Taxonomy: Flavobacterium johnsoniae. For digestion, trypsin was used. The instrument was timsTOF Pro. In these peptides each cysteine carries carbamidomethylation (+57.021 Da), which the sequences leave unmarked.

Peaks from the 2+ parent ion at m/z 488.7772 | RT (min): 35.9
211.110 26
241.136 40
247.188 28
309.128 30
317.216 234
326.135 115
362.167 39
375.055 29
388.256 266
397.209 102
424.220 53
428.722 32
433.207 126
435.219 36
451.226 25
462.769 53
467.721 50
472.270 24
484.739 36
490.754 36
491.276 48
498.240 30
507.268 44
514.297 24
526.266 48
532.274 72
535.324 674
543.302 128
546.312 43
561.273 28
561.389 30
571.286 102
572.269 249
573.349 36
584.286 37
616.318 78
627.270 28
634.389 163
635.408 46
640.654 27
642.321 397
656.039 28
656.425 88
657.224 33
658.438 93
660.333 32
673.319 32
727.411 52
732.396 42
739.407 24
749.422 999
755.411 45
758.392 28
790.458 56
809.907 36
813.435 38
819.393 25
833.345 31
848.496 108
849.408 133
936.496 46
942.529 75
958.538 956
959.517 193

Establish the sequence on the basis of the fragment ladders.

A precursor at m/z 488.7772 with charge 2+ means a neutral mass of 975.540 Da.

From the C-terminus, the y series, with water plus one proton (19.018) as its origin:
y(n) 317.216: +298.198 = residues left unassigned
y(n) 388.256: +71.040 = A
y(n) 535.324: +147.068 = F
y(n) 634.389: +99.065 = V
y(n) 749.422: +115.033 = D
y(n) 848.496: +99.074 = V
MH+ exceeds the last y ion by 128.05, corresponding to Q

Result: QVDVFA<gap 298.198>, incomplete where a mass is shown.

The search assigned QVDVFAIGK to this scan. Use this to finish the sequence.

IGK weighs 298.200, for the gap of 298.198.
Calculated mass 975.539 Da; observed 975.540 Da.

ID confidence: near certain, 99%
Peaks accounted for: 749.422 y7; 535.324 y5; 642.321 b6-H2O; 388.256 y4; 572.269 b5-NH3; 317.216 y3; 634.389 y6; 433.207 internal DVFA; 326.135 b3-NH3; 848.496 y8; 571.286 b5-H2O; 424.220 b4-H2O; 755.411 b7-H2O; 732.396 y7-NH3; 660.333 b6; 211.110 b2-NH3